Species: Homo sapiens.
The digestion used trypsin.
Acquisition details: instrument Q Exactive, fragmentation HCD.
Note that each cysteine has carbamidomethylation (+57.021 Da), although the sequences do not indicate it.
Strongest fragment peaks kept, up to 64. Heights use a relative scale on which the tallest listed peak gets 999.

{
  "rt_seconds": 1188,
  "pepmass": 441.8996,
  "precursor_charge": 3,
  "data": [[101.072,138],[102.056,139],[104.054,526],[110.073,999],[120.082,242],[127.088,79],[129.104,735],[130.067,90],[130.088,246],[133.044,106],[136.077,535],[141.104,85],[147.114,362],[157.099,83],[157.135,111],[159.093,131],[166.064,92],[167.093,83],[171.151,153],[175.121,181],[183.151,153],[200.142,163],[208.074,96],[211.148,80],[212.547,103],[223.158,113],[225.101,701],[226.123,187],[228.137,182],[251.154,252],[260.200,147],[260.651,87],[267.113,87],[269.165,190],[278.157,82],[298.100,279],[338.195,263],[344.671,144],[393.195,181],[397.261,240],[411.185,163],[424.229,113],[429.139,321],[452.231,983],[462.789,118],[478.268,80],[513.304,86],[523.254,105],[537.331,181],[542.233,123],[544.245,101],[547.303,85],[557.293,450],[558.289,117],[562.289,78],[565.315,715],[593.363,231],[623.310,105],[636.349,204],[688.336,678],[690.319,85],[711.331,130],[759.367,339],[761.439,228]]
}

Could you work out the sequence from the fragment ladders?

The precursor sits at m/z 441.8996 with charge 3+, so the neutral mass is 1322.677 Da.

We read the y series from the C-terminus, starting from water plus a proton (19.018):
y1 147.114: +128.096 = K
y2 260.200: +113.086 = L/I
y3 397.261: +137.061 = H
y4 557.293: +160.032 = C(+57.02)
y5 688.336: +131.043 = M
y6 759.367: +71.031 = A
Gap between the last y ion and the whole peptide (MH+): 564.32 = residues left unassigned

b ladder (N-terminus first), start = proton (1.007):
b2 225.101: +224.094 = a gap that may be H + S (this step gives no order)
b4 452.231: +227.130 = a gap that may be A + R, or L/I + N, or Q + V (this step gives no order)
b5 565.315: +113.084 = L/I
b6 636.349: +71.034 = A

So far the sequence reads [224.094][227.130]LAMCHLK, with masses in place of the unread parts. L is written for L/I.

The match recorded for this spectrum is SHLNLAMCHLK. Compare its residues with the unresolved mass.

224.094 Da is SH, whose residues add up to 224.091.
227.130 Da is LN, whose residues add up to 227.127.
Peptide mass: 1322.659 Da (calculated).

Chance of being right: 99%
What each peak is: 104.054 immonium M | 110.073 immonium H | 129.104 y1-H2O | 130.088 y1-NH3 | 133.044 immonium C(cam) | 147.114 y1 | 200.142 internal-LN-CO | 223.158 internal-HL-CO | 225.101 b2 | 228.137 internal-LN | 251.154 internal-HL | 260.200 y2 | 298.100 internal-CH | 344.671 y5++ | 397.261 y3 | 411.185 internal-CHL | 429.139 internal-MCH | 452.231 b4 | 547.303 b5-H2O | 557.293 y4 | 565.315 b5 | 636.349 b6 | 688.336 y5 | 759.367 y6